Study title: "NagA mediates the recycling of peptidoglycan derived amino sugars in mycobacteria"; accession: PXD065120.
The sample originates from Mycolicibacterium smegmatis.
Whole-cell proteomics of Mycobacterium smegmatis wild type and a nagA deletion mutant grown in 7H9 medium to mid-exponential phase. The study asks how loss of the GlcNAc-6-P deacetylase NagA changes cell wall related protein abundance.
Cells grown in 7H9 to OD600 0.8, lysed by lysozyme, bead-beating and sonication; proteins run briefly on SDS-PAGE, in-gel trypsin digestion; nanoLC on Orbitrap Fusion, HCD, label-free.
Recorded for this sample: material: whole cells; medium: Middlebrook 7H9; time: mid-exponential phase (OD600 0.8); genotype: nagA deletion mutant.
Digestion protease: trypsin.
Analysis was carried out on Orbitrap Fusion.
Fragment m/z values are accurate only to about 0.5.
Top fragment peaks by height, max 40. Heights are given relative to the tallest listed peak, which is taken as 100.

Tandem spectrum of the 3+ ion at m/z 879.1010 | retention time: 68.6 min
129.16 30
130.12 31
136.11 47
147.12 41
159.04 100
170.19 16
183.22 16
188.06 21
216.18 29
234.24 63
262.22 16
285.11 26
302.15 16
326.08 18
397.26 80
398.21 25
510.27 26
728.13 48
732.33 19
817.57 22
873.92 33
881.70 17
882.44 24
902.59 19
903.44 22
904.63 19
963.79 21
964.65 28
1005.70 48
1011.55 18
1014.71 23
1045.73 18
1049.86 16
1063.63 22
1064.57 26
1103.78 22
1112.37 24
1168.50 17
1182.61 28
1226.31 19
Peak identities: 129.16 (y_1-H2O), 130.12 (y_1-NH3), 136.11 (Y immonium), 147.12 (y_1), 159.04 (W immonium), 216.18 (y_2-H2O or b_3^2+), 234.24 (y_2), 285.11 (b_2-NH3), 302.15 (b_2), 397.26 (y_3), 398.21 (y_3 M+1), 510.27 (y_4), 728.13 (b_12^2+), 732.33 (b_6), 882.44 (y_8), 963.79 (b_17^2+), 1011.55 (y_9), 1045.73 (y_19^2+), 1063.63 (b_19^2+), 1064.57 (y_10-H2O)
What it could be: {"WDEDGEKRIPLDVAEGDTVIYSK": "99%"}
Chemical formula: C116H179N29O41
Monoisotopic mass: 2634.2813 Da
Cleavages seen: 11 of 22
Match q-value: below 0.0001
Source protein: Co-chaperonin GroES (groES, A0QSS3)